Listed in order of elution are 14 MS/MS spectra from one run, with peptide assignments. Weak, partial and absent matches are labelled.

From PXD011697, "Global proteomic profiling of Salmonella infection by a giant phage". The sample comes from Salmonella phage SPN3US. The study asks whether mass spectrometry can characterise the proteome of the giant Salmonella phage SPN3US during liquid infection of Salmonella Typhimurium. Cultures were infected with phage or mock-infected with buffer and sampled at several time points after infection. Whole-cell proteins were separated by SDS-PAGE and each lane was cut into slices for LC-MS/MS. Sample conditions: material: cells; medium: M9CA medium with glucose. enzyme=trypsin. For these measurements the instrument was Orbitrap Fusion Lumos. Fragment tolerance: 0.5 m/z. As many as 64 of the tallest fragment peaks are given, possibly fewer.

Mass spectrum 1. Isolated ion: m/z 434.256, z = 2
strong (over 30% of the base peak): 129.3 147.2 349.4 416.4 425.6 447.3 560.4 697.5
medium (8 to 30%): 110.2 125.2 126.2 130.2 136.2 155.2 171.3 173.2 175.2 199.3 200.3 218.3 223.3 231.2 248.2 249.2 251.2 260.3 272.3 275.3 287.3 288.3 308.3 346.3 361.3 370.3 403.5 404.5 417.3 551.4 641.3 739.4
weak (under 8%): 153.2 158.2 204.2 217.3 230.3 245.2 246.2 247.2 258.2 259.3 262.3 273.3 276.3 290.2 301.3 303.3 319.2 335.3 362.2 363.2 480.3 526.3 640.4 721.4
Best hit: (ac)-KHITAGAK [probable]
Intensity explained: 42%
Order not shown by the fragments: none
Peak labels: {"immonium H": 110.2, "y1": 147.2, "b1": 171.3, "y2": 218.3, "y3-NH3": 258.2, "y3": 275.3, "b2-H2O": 290.2, "b2": 308.3, "y4": 346.3, "y7^2": 349.4, "p-H2O^2": 425.6, "y5": 447.3, "y6": 560.4, "y7": 697.5, "b7": 721.4}

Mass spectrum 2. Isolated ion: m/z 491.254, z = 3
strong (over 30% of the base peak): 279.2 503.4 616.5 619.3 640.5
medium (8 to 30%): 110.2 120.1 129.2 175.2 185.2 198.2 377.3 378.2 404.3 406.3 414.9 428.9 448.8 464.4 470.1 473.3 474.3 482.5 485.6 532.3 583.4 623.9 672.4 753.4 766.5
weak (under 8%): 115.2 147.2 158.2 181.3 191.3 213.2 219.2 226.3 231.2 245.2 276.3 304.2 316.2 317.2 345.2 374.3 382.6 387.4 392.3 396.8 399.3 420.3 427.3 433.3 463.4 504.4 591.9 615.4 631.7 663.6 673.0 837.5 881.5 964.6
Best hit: KPW(diox)M(ox)QHLVQTR [probable]
Intensity explained: 37%
Order not shown by the fragments: W3-M4
Peak labels: {"immonium H": 110.2, "y1-NH3": 158.2, "y1": 175.2, "a2": 198.2, "b2": 226.3, "y2": 276.3, "y6^2": 377.3, "y3": 404.3, "b6^2": 428.9, "y10^3": 448.8, "y4": 503.4, "y4 iso1": 504.4, "y5": 616.5, "y9^2": 623.9, "b10-H2O^2": 640.5, "y10^2": 672.4, "y6": 753.4, "y7": 881.5}

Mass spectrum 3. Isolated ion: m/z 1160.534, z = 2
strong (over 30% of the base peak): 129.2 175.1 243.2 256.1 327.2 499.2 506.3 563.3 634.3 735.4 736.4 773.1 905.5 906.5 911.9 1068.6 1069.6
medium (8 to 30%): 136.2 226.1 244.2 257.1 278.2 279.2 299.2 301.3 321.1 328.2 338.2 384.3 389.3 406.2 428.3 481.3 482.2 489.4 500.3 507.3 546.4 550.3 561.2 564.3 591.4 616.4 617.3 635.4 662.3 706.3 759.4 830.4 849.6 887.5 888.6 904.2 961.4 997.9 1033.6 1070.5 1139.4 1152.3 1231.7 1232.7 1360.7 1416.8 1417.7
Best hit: TN(-nh3)GAGDYNKGQYYGITAGPAYR [favoured]
Peak labels: {"immonium Y": 136.2, "y1": 175.1, "b3": 256.1, "a4": 299.2, "b4": 327.2, "y2": 338.2, "b5": 384.3, "b6-H2O": 481.3, "y4-NH3": 489.4, "b6": 499.2, "b6 iso1": 500.3, "y4": 506.3, "y4 iso1": 507.3, "y5": 563.3, "y5 iso1": 564.3, "y6-H2O or y11^2": 616.4, "y6-NH3": 617.3, "y6": 634.3, "y6 iso1": 635.4, "b7": 662.3, "y7": 735.4, "y7 iso1": 736.4, "b8-NH3": 759.4, "y14^2": 773.1, "y9-H2O or b9-NH3": 887.5, "y9": 905.5, "y9 iso1": 906.5, "y16^2": 911.9, "b10": 961.4, "y10": 1068.6, "y11": 1231.7, "y11 iso1": 1232.7, "y13": 1416.8}

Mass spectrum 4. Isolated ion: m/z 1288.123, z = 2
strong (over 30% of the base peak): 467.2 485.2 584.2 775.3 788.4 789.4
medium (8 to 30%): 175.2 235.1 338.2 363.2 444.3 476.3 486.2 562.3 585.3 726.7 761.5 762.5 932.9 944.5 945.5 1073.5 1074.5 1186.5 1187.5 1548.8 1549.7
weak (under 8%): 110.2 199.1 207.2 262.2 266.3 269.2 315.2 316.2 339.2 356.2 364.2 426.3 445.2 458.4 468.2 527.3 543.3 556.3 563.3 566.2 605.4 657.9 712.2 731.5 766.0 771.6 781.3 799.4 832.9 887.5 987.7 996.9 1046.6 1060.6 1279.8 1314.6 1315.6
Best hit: N(-nh3)NGSEVQSLDPHKIEGVPESNVSR [outside chance]; alternatively NN(-nh3)GSEVQSLDPHKIEGVPESNVSR [outside chance]
Localization is not certain.
Peak labels for the leading candidate: {"immonium H": 110.2, "y1": 175.2, "y2": 262.2, "b3": 269.2, "b4-H2O": 338.2, "b4": 356.2, "y4-NH3": 458.4, "b5-H2O": 467.2, "b5": 485.2, "b5 iso1": 486.2, "a6": 556.3, "y5": 562.3, "y5 iso1": 563.3, "b6-H2O": 566.2, "b6": 584.2, "b6 iso1": 585.3, "y12^2": 657.9, "b7": 712.2, "y13^2": 726.7, "y14-H2O^2": 766.0, "y14^2": 775.3, "b8-H2O": 781.3, "y7": 788.4, "y7 iso1": 789.4, "b8": 799.4, "y8": 887.5, "y17^2": 932.9, "y9": 944.5, "y9 iso1": 945.5, "y10": 1073.5, "y10 iso1": 1074.5, "y11": 1186.5, "y11 iso1": 1187.5, "y12": 1314.6, "y12 iso1": 1315.6, "y14": 1548.8}

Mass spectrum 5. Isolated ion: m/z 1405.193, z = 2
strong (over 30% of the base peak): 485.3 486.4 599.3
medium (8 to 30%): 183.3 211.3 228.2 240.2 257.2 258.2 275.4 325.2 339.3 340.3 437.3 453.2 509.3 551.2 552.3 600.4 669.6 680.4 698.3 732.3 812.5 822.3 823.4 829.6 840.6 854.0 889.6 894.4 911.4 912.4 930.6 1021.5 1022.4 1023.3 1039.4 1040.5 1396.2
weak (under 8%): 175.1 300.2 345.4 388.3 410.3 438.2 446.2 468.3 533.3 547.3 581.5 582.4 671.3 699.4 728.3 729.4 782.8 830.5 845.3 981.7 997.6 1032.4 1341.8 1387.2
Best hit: AEGHNFK(cam)AQPDLAEAAATTTENPLQK [outside chance]
Peak labels: {"b2-H2O": 183.3, "b3-H2O": 240.2, "y2-H2O": 257.2, "b3": 258.2, "y2": 275.4, "y3": 388.3, "y4-NH3": 468.3, "y4": 485.3, "y4 iso1": 486.4, "b5": 509.3, "y5-H2O": 581.5, "y5-NH3": 582.4, "y5": 599.3, "y5 iso1": 600.4, "y6": 728.3, "y7-NH3": 812.5, "b7-H2O": 823.4, "y7": 829.6, "y7 iso1": 830.5, "b8-H2O": 894.4, "y8": 930.6, "b9-H2O": 1022.4, "p-H2O^2": 1396.2}

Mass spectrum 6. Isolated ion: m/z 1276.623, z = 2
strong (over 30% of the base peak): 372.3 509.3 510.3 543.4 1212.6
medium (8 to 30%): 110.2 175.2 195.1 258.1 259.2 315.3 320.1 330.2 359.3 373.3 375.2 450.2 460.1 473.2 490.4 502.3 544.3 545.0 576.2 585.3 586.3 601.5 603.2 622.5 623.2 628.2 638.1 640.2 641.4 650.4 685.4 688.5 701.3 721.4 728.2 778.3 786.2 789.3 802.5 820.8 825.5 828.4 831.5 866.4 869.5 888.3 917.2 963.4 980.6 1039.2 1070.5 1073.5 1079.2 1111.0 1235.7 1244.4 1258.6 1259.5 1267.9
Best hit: QM(ox)AESGVTLHGDETVMQVLHGPAK at M+1 [probable]
Intensity explained: 30%
Order not shown by the fragments: Q1-V7, T8-H10, G11-V15, M16-V18, P22-K24
Peak labels: {"immonium H": 110.2, "b2-H2O": 258.1, "b2-NH3": 259.2, "y3": 315.3, "b3-NH3": 330.2, "y4": 372.3, "y4 iso1": 373.3, "y5": 509.3, "b6-NH3": 603.2, "y6": 622.5, "b7-H2O": 701.3, "y8-H2O": 831.5, "y17^2": 917.2, "y9": 980.6, "b10": 1070.5}

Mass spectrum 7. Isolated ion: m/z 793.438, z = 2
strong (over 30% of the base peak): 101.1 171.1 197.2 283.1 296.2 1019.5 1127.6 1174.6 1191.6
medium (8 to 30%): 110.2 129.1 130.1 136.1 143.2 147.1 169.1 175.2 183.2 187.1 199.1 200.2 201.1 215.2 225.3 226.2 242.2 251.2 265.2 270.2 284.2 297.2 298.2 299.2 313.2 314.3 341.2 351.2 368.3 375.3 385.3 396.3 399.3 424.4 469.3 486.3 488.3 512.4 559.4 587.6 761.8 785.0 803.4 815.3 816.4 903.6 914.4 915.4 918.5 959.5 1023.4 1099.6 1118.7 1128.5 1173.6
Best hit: LTVVPAQ(deam)TSAEEVLK [favoured]
Peak labels: {"y1-H2O": 129.1, "y1": 147.1, "a2": 187.1, "b2-H2O": 197.2, "b2": 215.2, "y2-H2O": 242.2, "b3-H2O": 296.2, "b3": 314.3, "y3-H2O": 341.2, "a4": 385.3, "y4": 488.3, "y11^2": 587.6, "y11": 1173.6}

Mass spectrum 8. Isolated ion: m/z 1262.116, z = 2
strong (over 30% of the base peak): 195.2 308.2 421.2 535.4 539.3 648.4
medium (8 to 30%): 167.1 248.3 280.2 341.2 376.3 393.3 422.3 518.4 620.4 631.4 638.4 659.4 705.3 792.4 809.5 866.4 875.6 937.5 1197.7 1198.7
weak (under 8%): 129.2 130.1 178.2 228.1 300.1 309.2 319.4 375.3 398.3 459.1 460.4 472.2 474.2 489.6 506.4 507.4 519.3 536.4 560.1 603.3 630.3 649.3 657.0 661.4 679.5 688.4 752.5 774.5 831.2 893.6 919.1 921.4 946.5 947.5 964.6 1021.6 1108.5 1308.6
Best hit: GHIINIGSTAGSW(diox)PYAGGNVYGATK [probable]
Intensity explained: 83%
Order not shown by the fragments: G1-H2, S12-W13, P14-Y15, T24-K25
Peak labels: {"y1-H2O": 129.2, "a2": 167.1, "b2": 195.2, "y2": 248.3, "a3": 280.2, "b3": 308.2, "y3": 319.4, "y4": 376.3, "a4": 393.3, "b4": 421.2, "b4 iso1": 422.3, "b5-NH3": 518.4, "b5-NH3 iso1": 519.3, "b5": 535.4, "b5 iso1": 536.4, "y5": 539.3, "a6 or y6-H2O": 620.4, "b6-H2O": 630.3, "b6-NH3": 631.4, "y6": 638.4, "b6": 648.4, "b6 iso1": 649.3, "b7-NH3": 688.4, "b7": 705.3, "y7": 752.5, "b8-H2O": 774.5, "b8": 792.4, "y8": 809.5, "y9": 866.4, "b9-H2O": 875.6, "b9": 893.6, "y10": 937.5, "b10-H2O": 946.5, "b10": 964.6, "b11": 1021.6, "y12": 1197.7, "y12 iso1": 1198.7, "b13-H2O": 1308.6}

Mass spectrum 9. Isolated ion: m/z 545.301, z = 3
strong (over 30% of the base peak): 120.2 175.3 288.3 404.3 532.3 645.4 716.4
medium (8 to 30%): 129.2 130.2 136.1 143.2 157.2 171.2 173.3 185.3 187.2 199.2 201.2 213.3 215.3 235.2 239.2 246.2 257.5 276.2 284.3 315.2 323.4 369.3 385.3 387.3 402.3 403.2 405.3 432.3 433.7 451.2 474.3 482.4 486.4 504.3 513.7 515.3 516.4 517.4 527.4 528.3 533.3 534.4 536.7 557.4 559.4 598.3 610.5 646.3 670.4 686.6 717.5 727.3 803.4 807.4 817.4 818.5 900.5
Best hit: IGIITN(deam)GFTALQQTR [probable]
Intensity explained: 47%
Order not shown by the fragments: I1-G2, I4-G7, F8-T9
Peak labels: {"immonium F": 120.2, "y1-H2O": 157.2, "b2": 171.2, "y1": 175.3, "y2": 276.2, "b3": 284.3, "y5^2": 323.4, "a4": 369.3, "y3-NH3": 387.3, "y3": 404.3, "y3 iso1": 405.3, "y4-NH3": 515.3, "y4": 532.3, "y4 iso1": 533.3, "y5": 645.4, "y5 iso1": 646.3, "b7": 670.4, "y6": 716.4, "y6 iso1": 717.5, "y7 or b8": 817.4}

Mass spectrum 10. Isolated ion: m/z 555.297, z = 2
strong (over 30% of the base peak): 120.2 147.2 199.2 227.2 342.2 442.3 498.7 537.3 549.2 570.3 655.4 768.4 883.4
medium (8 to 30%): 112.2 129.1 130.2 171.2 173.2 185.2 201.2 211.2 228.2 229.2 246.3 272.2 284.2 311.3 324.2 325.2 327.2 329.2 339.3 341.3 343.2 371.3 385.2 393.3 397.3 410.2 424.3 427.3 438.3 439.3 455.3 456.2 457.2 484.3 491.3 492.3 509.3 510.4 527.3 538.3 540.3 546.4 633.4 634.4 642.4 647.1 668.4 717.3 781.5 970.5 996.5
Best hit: (+26)-ISDIDFFVK [favoured]
Peak labels: {"immonium F": 120.2, "y1-H2O": 129.1, "y1": 147.2, "a2": 199.2, "b2": 227.2, "y2-NH3": 229.2, "y2": 246.3, "b3-H2O": 324.2, "b3": 342.2, "y3": 393.3, "a4": 427.3, "y7^2": 442.3, "b4": 455.3, "y4": 540.3, "p-H2O^2": 546.4, "b5": 570.3, "y5": 655.4, "b6": 717.3, "y6": 768.4, "y7": 883.4, "y8": 970.5}

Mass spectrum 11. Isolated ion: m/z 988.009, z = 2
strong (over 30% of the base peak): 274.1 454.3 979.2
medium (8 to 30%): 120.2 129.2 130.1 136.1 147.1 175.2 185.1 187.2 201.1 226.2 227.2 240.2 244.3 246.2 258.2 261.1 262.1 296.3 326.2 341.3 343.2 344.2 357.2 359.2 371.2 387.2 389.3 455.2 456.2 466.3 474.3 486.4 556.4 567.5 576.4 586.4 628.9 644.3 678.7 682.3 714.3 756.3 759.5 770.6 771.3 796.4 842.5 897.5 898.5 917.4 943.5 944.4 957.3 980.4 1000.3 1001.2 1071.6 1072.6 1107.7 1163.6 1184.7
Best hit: LC(cam)LSSQ(deam)TLQFDNLPPLK [favoured]; alternatively LC(cam)LSSQTLQFDN(deam)LPPLK [outside chance]; alternatively LC(cam)LSSQTLQ(deam)FDNLPPLK [outside chance]
Localization is not certain.
Peak labels for the leading candidate: {"immonium F": 120.2, "y1": 147.1, "b2": 274.1, "y3": 357.2, "a3": 359.2, "b3": 387.2, "y4": 454.3, "y4 iso1": 455.2, "b4": 474.3, "y5": 567.5, "y7": 796.4, "y8": 943.5, "p-H2O^2": 979.2, "y9": 1071.6, "y10": 1184.7}

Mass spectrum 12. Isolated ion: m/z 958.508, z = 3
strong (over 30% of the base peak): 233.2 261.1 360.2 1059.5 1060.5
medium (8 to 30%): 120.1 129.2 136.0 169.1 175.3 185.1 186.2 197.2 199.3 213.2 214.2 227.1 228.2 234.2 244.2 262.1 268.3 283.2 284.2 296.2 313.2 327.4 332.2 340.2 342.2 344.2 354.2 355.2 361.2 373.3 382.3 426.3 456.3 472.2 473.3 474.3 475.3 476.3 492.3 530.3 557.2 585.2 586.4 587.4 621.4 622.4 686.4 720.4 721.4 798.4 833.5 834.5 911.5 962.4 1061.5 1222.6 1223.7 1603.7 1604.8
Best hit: M(ox)LVINVVEDKIPANVYPELVEW(diox)VR [probable]
Intensity explained: 51%
Order not shown by the fragments: M1-L2, V7-I11, P12-V15, L19-V20, W22-R24
Peak labels: {"immonium Y": 136.0, "a2": 233.2, "b2": 261.1, "a3": 332.2, "b3-H2O": 342.2, "b3": 360.2, "b3 iso1": 361.2, "b4": 473.3, "y3-H2O": 474.3, "y3": 492.3, "y8^2": 530.3, "b5": 587.4, "y4": 621.4, "b6": 686.4, "y5 or b13^2": 720.4, "y6": 833.5, "y7": 962.4, "y8": 1059.5, "y8 iso1": 1060.5, "y9": 1222.6, "y9 iso1": 1223.7, "y13": 1603.7}

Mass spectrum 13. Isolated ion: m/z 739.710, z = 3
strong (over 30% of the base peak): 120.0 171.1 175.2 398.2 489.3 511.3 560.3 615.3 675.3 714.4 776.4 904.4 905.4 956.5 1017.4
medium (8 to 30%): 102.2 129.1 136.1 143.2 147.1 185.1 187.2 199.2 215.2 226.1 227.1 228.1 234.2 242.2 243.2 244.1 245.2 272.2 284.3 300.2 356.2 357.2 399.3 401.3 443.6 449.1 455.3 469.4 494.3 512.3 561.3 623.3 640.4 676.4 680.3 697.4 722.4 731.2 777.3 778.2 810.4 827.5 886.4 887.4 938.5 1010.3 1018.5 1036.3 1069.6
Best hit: (+26)-SGLNLEGLENFIQTDASINR [probable]
Intensity explained: 51%
Order not shown by the fragments: S1-G2, E9-F11, S17-N19
Peak labels: {"immonium F": 120.0, "b2": 171.1, "y1": 175.2, "y2-NH3": 272.2, "b3": 284.3, "b4": 398.2, "b4 iso1": 399.3, "y4": 489.3, "b5-NH3": 494.3, "b5": 511.3, "b5 iso1": 512.3, "y5": 560.3, "b6-NH3": 623.3, "b6": 640.4, "y6": 675.3, "b7-NH3": 680.3, "b7": 697.4, "y7": 776.4, "y7 iso1": 777.3, "b8": 810.4, "y8": 904.4, "y8 iso1": 905.4, "y9": 1017.4, "y9 iso1": 1018.5}

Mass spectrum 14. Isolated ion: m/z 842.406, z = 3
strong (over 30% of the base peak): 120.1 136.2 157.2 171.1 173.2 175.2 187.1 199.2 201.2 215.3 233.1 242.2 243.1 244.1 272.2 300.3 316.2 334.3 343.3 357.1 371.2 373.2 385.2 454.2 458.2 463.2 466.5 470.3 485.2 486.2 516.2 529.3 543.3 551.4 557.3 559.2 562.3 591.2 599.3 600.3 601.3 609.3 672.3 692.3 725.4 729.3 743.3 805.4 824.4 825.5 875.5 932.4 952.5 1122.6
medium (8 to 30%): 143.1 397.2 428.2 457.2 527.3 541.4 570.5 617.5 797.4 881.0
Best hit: W(diox)DEVGVDVVAEATGIFLTDETAR [outside chance]
Peak labels: {"immonium F": 120.1, "y1": 175.2, "b3": 463.2, "b4": 562.3, "y5": 591.2, "y6": 692.3, "y15^2": 797.4, "y7": 805.4, "b8": 932.4, "y8": 952.5, "y10": 1122.6}